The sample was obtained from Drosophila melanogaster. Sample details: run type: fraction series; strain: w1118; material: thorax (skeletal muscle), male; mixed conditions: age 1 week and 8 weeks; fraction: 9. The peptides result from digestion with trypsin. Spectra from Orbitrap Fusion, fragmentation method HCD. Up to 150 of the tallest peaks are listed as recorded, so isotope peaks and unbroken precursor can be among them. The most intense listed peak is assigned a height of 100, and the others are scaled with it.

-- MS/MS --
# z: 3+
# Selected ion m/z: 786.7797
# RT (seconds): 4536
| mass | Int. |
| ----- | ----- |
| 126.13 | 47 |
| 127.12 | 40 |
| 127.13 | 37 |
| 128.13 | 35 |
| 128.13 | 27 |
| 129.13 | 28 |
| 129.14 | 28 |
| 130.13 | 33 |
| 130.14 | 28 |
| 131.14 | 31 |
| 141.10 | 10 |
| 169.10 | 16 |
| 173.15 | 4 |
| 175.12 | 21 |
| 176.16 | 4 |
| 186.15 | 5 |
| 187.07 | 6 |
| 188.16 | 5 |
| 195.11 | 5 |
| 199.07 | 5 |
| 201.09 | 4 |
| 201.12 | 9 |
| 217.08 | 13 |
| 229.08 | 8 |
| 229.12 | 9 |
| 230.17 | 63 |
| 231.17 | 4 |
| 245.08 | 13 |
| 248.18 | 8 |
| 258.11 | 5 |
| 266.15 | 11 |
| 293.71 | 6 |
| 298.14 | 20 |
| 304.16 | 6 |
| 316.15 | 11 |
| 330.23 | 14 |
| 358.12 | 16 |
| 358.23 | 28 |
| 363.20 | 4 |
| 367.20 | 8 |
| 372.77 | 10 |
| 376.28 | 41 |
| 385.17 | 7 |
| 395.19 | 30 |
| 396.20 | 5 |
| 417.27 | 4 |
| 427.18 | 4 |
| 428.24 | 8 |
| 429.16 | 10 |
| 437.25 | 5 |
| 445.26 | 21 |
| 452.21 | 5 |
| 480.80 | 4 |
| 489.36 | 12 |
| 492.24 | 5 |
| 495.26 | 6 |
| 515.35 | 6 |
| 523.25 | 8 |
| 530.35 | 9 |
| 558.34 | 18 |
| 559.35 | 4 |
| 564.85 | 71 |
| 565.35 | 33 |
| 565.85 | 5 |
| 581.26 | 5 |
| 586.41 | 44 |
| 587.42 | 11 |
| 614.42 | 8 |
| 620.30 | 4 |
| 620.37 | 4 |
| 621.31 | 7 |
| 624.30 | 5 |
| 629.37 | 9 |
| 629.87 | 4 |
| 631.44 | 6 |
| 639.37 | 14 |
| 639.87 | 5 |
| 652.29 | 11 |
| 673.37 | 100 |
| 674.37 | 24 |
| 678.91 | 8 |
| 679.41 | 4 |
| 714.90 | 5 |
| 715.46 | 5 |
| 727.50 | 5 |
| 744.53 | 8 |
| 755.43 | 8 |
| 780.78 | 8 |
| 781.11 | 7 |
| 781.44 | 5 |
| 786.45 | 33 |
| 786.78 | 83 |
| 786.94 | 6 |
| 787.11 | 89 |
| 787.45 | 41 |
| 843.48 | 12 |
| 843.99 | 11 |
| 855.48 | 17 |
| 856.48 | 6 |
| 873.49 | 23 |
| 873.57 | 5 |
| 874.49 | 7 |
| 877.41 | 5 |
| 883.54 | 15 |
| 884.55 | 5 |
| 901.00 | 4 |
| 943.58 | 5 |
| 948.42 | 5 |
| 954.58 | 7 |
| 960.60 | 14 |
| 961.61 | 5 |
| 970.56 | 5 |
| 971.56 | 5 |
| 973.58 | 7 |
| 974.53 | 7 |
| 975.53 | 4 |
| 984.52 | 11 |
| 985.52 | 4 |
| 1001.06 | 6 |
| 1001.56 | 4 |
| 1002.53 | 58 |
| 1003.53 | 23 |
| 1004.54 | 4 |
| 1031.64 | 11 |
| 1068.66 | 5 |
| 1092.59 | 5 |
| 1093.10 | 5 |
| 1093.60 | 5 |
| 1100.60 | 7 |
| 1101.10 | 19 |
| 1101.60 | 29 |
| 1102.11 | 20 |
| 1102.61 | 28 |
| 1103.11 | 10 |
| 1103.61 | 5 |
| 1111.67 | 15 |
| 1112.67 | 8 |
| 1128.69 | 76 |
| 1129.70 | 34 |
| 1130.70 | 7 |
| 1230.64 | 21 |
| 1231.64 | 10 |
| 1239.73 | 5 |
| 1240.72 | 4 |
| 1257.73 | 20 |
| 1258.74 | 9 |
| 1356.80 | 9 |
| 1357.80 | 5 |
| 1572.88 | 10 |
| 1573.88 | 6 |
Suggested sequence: [TMT6plex]-QSIDISEVEPASEIVK[TMT6plex]R
Conf.: 99%
Modified residues: a TMT 6/10/11-plex tag on the N-terminus and a TMT 6/10/11-plex tag on K16 | Elemental formula: C97[13C]8H178N24[15N]2O34 | Theoretical neutral mass: 2357.3208 Da | Matched intensity: 75% | Bonds covered: 15 of 16 | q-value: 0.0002 | Protein match: Glutamate synthase [NADH] (Glts, M9NFH8) | Location: 937-953 | Observed mass: 2357.317 Da | Order not fixed by the main ion series: V15-K16
Fragment matches: reporter ion = 126.13; reporter ion = 127.12; reporter ion = 127.13; reporter ion = 128.13; reporter ion = 128.13; reporter ion = 129.13; reporter ion = 129.14; reporter ion = 130.13; reporter ion = 130.14; reporter ion = 131.14; int. PA-CO = 141.10; int. PA = 169.10; y1 = 175.12; int. SE-H2O = 199.07; int. SI = 201.12; int. SE = 217.08; int. ID = 229.12; cleaved tag = 230.17; cleaved tag isotope = 231.17; int. EPA = 298.14; int. SID = 316.15; a1 = 330.23; b1 = 358.23; y4++ = 372.77; int. EPAS = 385.17; a2 = 417.27; b2 = 445.26; y6++ = 480.80; y2-NH3 = 515.35; a3 = 530.35; b3 = 558.34; b3 isotope = 559.35; y8++ = 564.85; y8++ isotope = 565.35; y8++ 2nd isotope = 565.85; y3-NH3 = 614.42; y9-H2O++ = 620.37; y9++ = 629.37; y9++ isotope = 629.87; y3 = 631.44; b4 = 673.37; b4 isotope = 674.37; y10++ = 678.91; y10++ isotope = 679.41; y4-NH3 = 727.50; y4 = 744.53; precursor-H2O+++ = 780.78; precursor-H2O+++ isotope = 781.11; precursor-H2O+++ 2nd isotope = 781.44; precursor+++ = 786.78; precursor+++ isotope = 787.11; precursor+++ 2nd isotope = 787.45; y13++ = 843.48; y13++ isotope = 843.99; b6-H2O = 855.48; b6-H2O isotope = 856.48; b6 = 873.49; y5 = 873.57; b6 isotope = 874.49; y14++ = 901.00; y6-NH3 = 943.58; y6 = 960.60; y6 isotope = 961.61; a7 = 974.53; a7 isotope = 975.53; b7-H2O = 984.52; b7-H2O isotope = 985.52; y16++ = 1001.06; y16++ isotope = 1001.56; b7 = 1002.53; b7 isotope = 1003.53; b7 2nd isotope = 1004.54; y7 = 1031.64; b8 = 1101.60; b8 isotope = 1102.61; b8 2nd isotope = 1103.61; y8-NH3 = 1111.67; y8-NH3 isotope = 1112.67; y8 = 1128.69; y8 isotope = 1129.70; y8 2nd isotope = 1130.70; b9 = 1230.64; b9 isotope = 1231.64; y9-H2O = 1239.73; y9 = 1257.73; y9 isotope = 1258.74; y10 = 1356.80; y10 isotope = 1357.80; y12 = 1572.88; y12 isotope = 1573.88